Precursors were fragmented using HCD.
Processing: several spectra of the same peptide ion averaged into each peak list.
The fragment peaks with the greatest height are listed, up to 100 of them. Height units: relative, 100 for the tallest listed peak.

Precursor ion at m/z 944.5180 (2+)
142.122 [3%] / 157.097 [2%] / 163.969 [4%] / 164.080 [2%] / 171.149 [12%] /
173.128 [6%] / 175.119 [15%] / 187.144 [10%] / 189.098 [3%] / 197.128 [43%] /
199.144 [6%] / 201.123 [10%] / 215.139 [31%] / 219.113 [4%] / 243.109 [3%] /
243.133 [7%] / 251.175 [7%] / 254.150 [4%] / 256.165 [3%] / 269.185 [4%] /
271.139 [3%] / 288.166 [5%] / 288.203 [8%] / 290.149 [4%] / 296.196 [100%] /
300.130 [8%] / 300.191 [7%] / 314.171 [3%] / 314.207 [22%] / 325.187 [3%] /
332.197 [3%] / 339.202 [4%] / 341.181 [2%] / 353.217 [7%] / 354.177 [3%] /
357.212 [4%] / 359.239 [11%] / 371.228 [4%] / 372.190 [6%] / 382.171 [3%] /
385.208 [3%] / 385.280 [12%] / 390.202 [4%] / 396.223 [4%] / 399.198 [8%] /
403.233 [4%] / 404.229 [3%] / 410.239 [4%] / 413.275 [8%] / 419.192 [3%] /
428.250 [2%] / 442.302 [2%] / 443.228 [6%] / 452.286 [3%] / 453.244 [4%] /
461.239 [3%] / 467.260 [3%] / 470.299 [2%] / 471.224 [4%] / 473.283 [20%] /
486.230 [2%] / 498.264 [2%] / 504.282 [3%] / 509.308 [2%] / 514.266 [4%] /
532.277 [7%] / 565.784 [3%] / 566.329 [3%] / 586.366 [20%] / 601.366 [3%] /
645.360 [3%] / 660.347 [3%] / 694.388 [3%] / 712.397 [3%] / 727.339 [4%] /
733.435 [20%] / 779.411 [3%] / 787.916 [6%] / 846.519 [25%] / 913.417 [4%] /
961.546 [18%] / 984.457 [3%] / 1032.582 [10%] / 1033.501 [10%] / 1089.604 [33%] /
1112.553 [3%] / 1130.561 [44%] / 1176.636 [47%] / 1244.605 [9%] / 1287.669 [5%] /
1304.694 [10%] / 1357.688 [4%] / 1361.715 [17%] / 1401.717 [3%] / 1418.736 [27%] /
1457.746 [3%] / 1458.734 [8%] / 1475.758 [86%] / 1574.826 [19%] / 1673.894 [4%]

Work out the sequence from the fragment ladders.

The neutral mass calculated from the precursor m/z 944.5180 and charge 2+ is 1887.021 Da.

y series | from C-terminus | start H2O + H+ (19.018):
y1 175.119: +156.101 = R
y2 288.203: +113.084 = L/I
y3 359.239: +71.036 = A
y4 473.283: +114.044 = N
y5 586.366: +113.083 = L/I
y6 733.435: +147.069 = F
y7 846.519: +113.084 = L/I
y8 961.546: +115.027 = D
y9 1032.582: +71.036 = A
y10 1089.604: +57.022 = G
y11 1176.636: +87.032 = S
y12 1304.694: +128.058 = Q
y13 1361.715: +57.021 = G
y14 1418.736: +57.021 = G
y15 1475.758: +57.022 = G
y16 1574.826: +99.068 = V
y17 1673.894: +99.068 = V
Spacing between the final y ion and MH+: 214.13 = a gap that fits L/I + T (order open)

From a start of one proton (1.007), the b ions read from the N-terminal end:
b2 215.139: +214.132 = a gap that fits L/I + T (order open)
b3 314.207: +99.068 = V
b4 413.275: +99.068 = V
b5 470.299: +57.024 = G
b(n) 712.397: +242.098 = a gap that fits N + Q (order open)

Sequence with mass gaps: [gap 214.132]VVGGGQSGADLFLNALR. L stands for leucine or isoleucine, which have the same mass.

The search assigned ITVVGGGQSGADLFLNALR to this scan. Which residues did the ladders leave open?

The gap of 214.132 is IT, calculated 214.132.
Calculated mass 1887.021 Da; observed 1887.021 Da.

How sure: near certain
Peak assignments:
157.097 internal VG
171.149 internal VV-CO
173.128 internal TV-CO
175.119 y1
187.144 a2
197.128 b2-H2O
199.144 internal VV
201.123 internal TV
215.139 b2
243.109 internal GGQ
256.165 internal VVG
271.139 internal VGGG
288.203 y2
296.196 b3-H2O
300.130 internal GGGQ
300.191 internal TVV
314.207 b3
357.212 internal TVVG
359.239 y3
385.280 a4
413.275 b4
442.302 a5
452.286 b5-H2O
470.299 b5
473.283 y4
509.308 b6-H2O
566.329 b7-H2O
586.366 y5
694.388 b8-H2O
712.397 b8
733.435 y6
787.916 y16++
846.519 y7
961.546 y8
1032.582 y9
1089.604 y10
1176.636 y11
1287.669 y12-NH3
1304.694 y12
1361.715 y13
1401.717 y14-NH3
1418.736 y14
1457.746 y15-H2O
1458.734 y15-NH3
1475.758 y15
1574.826 y16
1673.894 y17